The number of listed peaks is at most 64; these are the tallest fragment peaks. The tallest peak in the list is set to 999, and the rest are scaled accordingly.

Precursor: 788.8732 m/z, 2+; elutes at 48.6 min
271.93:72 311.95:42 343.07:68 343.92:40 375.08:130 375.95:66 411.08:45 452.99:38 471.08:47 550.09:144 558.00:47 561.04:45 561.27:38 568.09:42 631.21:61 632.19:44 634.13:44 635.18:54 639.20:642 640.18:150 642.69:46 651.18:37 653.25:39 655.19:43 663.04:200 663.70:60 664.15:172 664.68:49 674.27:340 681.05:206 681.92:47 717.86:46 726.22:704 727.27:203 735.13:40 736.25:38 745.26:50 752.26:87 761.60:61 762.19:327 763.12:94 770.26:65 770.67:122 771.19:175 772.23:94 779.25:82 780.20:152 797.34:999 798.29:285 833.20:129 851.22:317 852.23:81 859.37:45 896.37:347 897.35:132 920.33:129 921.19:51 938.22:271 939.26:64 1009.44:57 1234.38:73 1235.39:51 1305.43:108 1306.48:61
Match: EYC(+57.02)DLVASPAGAAPR
Match probability: 99%
Mods: carbamidomethylation on C3
Formula: C67H105N19O23S
Calculated mass: 1575.7351 Da
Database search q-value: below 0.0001
Observed mass: 1575.732 Da
Annotation: 271.93 [y2], 343.07 [y3], 452.99 [b3], 471.08 [y5], 550.09 [b4-H2O], 568.09 [b4], 639.20 [y7], 640.18 [y7 isotope], 642.69 [y13(2+)], 663.04 [b5-H2O], 681.05 [b5], 681.92 [b5 isotope], 726.22 [y8], 727.27 [y8 isotope], 752.26 [a6], 762.19 [b6-H2O], 763.12 [b6-H2O isotope], 779.25 [y9-H2O], 780.20 [b6], 797.34 [y9], 798.29 [y9 isotope], 833.20 [b7-H2O], 851.22 [b7], 852.23 [b7 isotope], 896.37 [y10], 897.35 [y10 isotope], 920.33 [b8-H2O], 921.19 [b8-H2O isotope], 938.22 [b8], 939.26 [b8 isotope], 1009.44 [y11], 1234.38 [b12], 1235.39 [b12 isotope], 1305.43 [b13], 1306.48 [b13 isotope]

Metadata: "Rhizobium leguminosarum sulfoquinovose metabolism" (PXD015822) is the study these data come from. Organism: Rhizobium cf. leguminosarum. The study examines how Rhizobium leguminosarum metabolises sulfoquinovose by comparing whole-cell proteomes of cultures grown with and without sulfoquinovose. Five biological replicates per growth condition were analysed by label-free quantification. Recorded for this sample: material: whole cell lysate; treatment: sulfoquinovose. The proteins underwent trypsin digestion. Measured on LTQ Orbitrap Elite (CID). Expect fragment mass errors of up to 0.5 m/z.